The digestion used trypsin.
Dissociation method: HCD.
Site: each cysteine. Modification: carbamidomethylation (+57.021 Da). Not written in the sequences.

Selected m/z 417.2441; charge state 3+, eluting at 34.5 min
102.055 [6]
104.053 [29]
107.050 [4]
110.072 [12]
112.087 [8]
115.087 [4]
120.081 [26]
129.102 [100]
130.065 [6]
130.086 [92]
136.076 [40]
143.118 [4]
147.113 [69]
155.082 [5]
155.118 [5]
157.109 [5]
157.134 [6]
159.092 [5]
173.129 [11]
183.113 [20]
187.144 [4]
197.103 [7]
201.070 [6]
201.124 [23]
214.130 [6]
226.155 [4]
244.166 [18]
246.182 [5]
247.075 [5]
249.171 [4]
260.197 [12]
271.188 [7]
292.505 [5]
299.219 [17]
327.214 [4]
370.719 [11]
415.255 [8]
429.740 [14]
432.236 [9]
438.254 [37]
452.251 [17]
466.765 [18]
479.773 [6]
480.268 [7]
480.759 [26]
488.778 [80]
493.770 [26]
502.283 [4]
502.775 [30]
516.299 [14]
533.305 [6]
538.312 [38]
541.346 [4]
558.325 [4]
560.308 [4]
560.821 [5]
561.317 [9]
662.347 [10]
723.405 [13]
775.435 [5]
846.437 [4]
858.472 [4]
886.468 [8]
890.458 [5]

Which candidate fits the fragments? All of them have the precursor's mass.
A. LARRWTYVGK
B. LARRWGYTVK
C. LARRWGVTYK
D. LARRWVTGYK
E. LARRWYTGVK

The answer is B. Matched b and y ion counts: 3 for A, 7 for B, 4 for C, 3 for D and 5 for E.

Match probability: 99%
Assignments: 147.113 is y1, 246.182 is y2, 533.305 is y8²⁺, 249.171 is b4²⁺, 370.719 is b6²⁺, 452.251 is b7²⁺, 502.775 is b8²⁺, 129.102 is y1-H2O, 130.086 is y1-NH3, 560.308 is y9-NH3²⁺, 723.405 is b6-NH3, 886.468 is b7-NH3, 493.770 is b8-H2O²⁺, 157.134 is a2, 112.087 is imm. R-NH3, 136.076 is imm. Y, 159.092 is imm. W